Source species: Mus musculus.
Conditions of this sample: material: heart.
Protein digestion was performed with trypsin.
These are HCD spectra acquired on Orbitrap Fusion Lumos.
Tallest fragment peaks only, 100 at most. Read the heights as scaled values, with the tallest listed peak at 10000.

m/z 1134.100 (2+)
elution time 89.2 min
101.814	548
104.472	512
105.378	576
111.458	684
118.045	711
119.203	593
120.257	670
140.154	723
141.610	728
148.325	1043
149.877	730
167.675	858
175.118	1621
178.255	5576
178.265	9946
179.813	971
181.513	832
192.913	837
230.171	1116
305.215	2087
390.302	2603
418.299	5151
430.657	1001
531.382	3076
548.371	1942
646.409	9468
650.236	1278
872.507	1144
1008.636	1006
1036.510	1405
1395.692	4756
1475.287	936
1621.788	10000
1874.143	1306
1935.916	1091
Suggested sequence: (tmtpro)-LLDPEPYVGEMSTATLAR
How sure: 0.90
Chemical formula: C94[13C]7H164N22[15N]2O32S; Calculated monoisotopic mass: 2266.1840 Da; Share of listed intensity explained: 53%; Bonds covered: 6 of 17; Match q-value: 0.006; Taxon: Mus musculus; Precursor neutral mass: 2266.185 Da; Residues whose order the peaks leave open: P4-E5, P6-V8, G9-A17
Peak assignments: 175.118 is y1 | 305.215 is tag ion | 390.302 is a1 | 418.299 is b1 | 531.382 is b2 | 646.409 is b3 | 872.507 is b5 | 1036.510 is y10 | 1395.692 is y13 | 1621.788 is y15